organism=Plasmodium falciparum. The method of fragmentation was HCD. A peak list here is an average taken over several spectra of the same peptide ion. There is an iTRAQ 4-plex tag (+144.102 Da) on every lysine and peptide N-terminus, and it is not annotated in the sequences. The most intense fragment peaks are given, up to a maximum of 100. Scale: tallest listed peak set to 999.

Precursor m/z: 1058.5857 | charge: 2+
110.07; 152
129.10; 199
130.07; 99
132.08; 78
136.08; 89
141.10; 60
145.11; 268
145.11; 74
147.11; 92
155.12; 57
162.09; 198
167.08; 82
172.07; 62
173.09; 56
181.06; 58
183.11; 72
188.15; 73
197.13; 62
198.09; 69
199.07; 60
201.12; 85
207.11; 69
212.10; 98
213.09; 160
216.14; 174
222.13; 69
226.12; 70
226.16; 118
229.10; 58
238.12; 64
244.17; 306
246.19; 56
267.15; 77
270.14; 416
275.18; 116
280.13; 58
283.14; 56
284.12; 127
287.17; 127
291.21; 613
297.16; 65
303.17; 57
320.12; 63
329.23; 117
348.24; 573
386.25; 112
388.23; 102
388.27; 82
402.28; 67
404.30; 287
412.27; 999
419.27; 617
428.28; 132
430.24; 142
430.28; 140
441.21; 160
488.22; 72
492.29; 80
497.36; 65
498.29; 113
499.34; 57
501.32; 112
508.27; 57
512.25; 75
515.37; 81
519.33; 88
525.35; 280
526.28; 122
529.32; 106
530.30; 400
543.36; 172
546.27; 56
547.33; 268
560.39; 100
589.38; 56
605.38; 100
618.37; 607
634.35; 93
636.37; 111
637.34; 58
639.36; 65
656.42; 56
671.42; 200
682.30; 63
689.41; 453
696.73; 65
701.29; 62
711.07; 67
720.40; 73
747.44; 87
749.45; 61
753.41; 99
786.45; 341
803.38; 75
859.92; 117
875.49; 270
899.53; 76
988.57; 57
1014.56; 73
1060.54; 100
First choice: ALTLQDLDNIWAAQAGK (confident, 99%)
Elemental formula: C89[13C]6H154N24[15N]2O28; Monoisotopic mass: 2115.1568 Da; Share of listed intensity explained: 49%; Bonds covered: 16 of 16
What each peak is:
cleaved tag: 145.11
a(1): 188.15
b(1): 216.14
y(1): 291.21
b(2): 329.23
y(2): 348.24
a(3): 402.28
b(3)-H2O: 412.27
y(3): 419.27
b(3): 430.28
a(4): 515.37
b(4)-H2O: 525.35
y(4)-H2O: 529.32
y(4)-NH3: 530.30
b(4): 543.36
y(4): 547.33
y(5): 618.37
b(5): 671.42
y(6): 689.41
b(6): 786.45
y(7): 875.49
b(7): 899.53
y(8): 988.57
b(8): 1014.56